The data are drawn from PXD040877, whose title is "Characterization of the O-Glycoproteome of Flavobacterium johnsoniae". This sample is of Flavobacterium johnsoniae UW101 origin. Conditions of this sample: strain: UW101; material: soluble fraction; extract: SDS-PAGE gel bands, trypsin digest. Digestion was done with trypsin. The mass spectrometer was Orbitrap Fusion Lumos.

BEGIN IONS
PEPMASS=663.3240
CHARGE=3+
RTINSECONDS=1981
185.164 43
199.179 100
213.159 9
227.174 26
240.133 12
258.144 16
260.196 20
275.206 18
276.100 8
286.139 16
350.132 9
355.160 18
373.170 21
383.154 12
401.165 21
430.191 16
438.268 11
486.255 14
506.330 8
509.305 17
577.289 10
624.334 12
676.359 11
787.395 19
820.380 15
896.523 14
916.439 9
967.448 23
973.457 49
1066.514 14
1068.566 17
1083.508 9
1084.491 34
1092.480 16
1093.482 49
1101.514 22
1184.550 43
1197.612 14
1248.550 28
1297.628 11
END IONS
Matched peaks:
ion	m/z
a2	199.18
y8	973.46
b11-NH3	1184.55
y9-NH3	1084.49
y10	1248.55
b2	227.17
y9	1101.51
LDN(+0.98)G internal	401.17
y6	787.40
y2	275.21
y4	509.31
N(+0.98)GL internal	286.14
y5	624.33
y3	438.27
y11-CH4SO	1297.63
y7	916.44
y9-H2O	1083.51
GEY internal	350.13
M(+15.99)Q internal	276.10
Peptide call: LLDN(+0.98)GLIM(+15.99)QGEYDAYKK
How sure: 90%
Modifications: deamidation on N4 and oxidation on M8
Theoretical neutral mass: 1986.9608 Da
Mass error: -5.4 ppm
Matched intensity: 56%
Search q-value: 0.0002
Protein match: YokE-like PH domain-containing protein (Fjoh_1370, A5FK72)
Organism: Flavobacterium johnsoniae
Neutral mass: 1986.950 Da
Residues the ladder does not order: D3-I7